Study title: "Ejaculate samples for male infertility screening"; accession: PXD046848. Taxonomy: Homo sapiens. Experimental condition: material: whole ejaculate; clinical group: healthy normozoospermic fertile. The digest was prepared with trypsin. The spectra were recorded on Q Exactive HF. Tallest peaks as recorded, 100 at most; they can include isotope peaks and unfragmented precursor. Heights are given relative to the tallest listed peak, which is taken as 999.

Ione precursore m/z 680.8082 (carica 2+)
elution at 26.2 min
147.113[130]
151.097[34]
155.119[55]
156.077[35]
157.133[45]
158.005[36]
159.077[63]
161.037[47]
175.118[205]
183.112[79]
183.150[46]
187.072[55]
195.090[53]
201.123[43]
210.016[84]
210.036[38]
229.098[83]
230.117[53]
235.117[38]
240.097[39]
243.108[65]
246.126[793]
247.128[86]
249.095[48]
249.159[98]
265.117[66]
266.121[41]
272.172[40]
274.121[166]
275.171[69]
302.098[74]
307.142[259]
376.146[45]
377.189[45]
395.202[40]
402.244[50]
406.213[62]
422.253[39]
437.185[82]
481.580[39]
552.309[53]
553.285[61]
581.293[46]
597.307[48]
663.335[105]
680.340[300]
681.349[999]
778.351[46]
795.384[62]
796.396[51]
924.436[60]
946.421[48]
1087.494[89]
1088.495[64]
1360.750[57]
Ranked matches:
1. C(cam)LYEQNFVC(cam)K	almost certain
PTMs: carbamidomethylation on C1 and carbamidomethylation on C9
Theoretical neutral mass: 1359.5951 Da
Mass error: +4.9 ppm
Bonds covered: 7 of 9
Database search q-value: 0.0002
Taxon: Homo sapiens
Residues whose order the peaks leave open: C1-L2, Q5-N6
Labelled peaks: 147.113 -> y1, 307.142 -> y2, 406.213 -> y3, 553.285 -> y4, 795.384 -> y6, 924.436 -> y7, 1087.494 -> y8, 274.121 -> b2, 437.185 -> b3, 778.351 -> y6-NH3, 246.126 -> a2, 243.108 -> QN internal, 247.128 -> a2+i, 1088.495 -> y8+i